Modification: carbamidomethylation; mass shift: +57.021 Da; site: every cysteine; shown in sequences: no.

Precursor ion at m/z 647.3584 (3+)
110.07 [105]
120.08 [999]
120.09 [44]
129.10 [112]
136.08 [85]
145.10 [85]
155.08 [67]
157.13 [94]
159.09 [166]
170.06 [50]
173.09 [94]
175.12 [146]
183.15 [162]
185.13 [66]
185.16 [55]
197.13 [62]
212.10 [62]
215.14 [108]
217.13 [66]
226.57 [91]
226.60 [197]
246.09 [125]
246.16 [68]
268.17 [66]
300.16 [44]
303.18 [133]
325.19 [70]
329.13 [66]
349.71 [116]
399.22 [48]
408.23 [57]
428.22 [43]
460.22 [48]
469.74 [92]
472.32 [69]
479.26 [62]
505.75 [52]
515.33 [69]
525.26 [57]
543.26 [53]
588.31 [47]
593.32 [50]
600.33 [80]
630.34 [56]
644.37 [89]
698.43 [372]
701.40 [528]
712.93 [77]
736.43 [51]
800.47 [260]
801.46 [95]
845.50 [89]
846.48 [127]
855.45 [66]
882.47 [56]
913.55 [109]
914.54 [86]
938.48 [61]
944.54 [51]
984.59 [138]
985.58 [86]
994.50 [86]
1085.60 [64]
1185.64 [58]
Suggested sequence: MNTIAPNLTALVGELVGAR - 99%
Modifications: none | Formula: C84H146N24O26S | Share of listed intensity explained: 29% | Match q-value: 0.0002 | Neutral mass: 1939.053 Da
Peak labels:
175.12	y1
246.09	b2
246.16	y2
300.16	int. GEL
303.18	y3
325.19	int. PNL
329.13	b3-H2O
399.22	int. LVGE
460.22	b4
515.33	y5
644.37	y6
701.40	y7
800.47	y8
855.45	b8
913.55	y9
938.48	b9-H2O
984.59	y10

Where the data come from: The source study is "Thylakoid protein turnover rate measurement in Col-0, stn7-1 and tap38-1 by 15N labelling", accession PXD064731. Sample source (organism): Arabidopsis thaliana. The digest was prepared with trypsin. The spectra come from Orbitrap Exploris 240, and fragmentation was by HCD.